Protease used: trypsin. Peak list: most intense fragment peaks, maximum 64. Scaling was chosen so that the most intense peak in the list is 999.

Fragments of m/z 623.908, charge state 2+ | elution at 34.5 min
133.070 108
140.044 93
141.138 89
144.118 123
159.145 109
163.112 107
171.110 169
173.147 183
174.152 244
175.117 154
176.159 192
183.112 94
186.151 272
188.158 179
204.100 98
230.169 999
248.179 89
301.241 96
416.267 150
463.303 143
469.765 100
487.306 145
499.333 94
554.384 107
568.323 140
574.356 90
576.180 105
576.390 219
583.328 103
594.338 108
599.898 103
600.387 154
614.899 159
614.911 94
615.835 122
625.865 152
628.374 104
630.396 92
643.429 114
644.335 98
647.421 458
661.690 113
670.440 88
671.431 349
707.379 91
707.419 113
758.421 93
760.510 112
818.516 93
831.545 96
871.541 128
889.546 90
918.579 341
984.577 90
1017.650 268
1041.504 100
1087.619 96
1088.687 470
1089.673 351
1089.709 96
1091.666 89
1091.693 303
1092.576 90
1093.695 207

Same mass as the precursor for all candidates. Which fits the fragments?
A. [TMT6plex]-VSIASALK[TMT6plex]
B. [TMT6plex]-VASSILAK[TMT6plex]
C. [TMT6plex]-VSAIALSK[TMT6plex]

Choose C, [TMT6plex]-VSAIALSK[TMT6plex]. Matches among the b and y ions: 6 for A, 4 for B and 11 for C.

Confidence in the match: firm, 99%
Fragment matches: y2 = 463.303, y3 = 576.390, y4 = 647.421, y5 = 760.510, y6 = 831.545, y7 = 918.579, b2 = 416.267, b3 = 487.306, b4 = 600.387, b5 = 671.431, b7 = 871.541, y4-NH3 = 630.396, a1 = 301.241, a5 = 643.429, precursor-H2O++ = 614.911, cleaved tag = 230.169